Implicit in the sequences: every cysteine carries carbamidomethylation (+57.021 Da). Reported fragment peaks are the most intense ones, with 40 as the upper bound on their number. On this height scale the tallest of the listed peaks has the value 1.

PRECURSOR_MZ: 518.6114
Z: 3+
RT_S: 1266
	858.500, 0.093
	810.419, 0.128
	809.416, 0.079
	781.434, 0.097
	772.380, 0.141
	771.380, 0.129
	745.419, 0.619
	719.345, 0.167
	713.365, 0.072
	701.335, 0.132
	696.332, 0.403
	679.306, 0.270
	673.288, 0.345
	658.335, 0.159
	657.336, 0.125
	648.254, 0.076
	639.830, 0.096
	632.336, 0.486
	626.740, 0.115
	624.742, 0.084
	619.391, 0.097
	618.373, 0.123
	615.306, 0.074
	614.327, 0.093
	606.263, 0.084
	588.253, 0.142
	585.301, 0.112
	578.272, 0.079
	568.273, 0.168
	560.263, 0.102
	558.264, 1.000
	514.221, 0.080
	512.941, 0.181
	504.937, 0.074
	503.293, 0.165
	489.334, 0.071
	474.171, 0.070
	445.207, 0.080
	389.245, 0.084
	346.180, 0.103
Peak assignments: y6 at 745.419, y5 at 632.336, b5 at 696.332, b5-NH3 at 679.306, p-NH3 3+ at 512.941, b4 at 568.273, y4 at 503.293, y10 2+ at 639.830, y5-H2O at 614.327, y7 at 858.500, y3 at 389.245, b6 at 809.416, y5-NH3 at 615.306, y11 2+ at 713.365
Interpretation: KFYEQILENNKK
Conf.: 65%
Other contenders: KFYEQLLENNKK (prob. 20%)
Mass alone cannot separate the I and L versions.
Measured neutral mass: 1552.812 Da

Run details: Source organism: Flavobacterium sp. F52. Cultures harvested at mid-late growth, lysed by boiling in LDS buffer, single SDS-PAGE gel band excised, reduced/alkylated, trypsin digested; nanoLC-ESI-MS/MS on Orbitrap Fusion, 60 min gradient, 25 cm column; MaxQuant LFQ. Protease used: trypsin. Measurements were performed with Orbitrap Fusion as the instrument.